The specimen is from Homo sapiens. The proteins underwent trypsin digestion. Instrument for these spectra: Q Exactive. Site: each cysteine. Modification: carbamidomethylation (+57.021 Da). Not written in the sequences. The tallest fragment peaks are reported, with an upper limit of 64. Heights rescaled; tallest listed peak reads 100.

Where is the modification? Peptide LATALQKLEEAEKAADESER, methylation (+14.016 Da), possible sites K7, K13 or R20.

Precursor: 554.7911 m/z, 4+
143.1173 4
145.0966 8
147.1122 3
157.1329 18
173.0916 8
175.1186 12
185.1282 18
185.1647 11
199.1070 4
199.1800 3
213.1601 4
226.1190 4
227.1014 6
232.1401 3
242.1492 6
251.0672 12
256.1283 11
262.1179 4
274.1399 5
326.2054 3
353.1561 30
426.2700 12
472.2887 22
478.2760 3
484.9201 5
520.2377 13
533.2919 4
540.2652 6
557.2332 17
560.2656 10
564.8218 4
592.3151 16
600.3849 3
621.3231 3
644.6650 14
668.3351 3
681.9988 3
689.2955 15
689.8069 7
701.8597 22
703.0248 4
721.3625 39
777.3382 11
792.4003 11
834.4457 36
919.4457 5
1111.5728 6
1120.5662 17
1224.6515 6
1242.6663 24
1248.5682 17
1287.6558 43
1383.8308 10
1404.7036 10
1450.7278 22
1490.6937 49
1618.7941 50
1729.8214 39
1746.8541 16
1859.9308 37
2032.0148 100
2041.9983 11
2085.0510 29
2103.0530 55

LATALQKLEEAEK(+14.02)AADESER, modified at K13. The ions y10(2+) at 560.2656, y11 at 1248.5682 and y13 at 1490.6937 fit K13 and not K7. Compatible with y1 at 175.1186, y4 at 520.2377 and y7 at 777.3382: K13. Not compatible: R20.

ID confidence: 90%
Peaks accounted for: {"145.0966": "internal AT-CO", "157.1329": "a2", "173.0916": "internal AT", "175.1186": "y1", "185.1282": "b2", "242.1492": "internal LQ", "520.2377": "y4", "540.2652": "y14(3+)", "560.2656": "y10(2+)", "777.3382": "y7", "919.4457": "y8", "1248.5682": "y11", "1490.6937": "y13", "1618.7941": "y14", "1729.8214": "y15-NH3", "1746.8541": "y15", "1859.9308": "y16", "2032.0148": "y18", "2085.0510": "y19-H2O", "2103.0530": "y19"}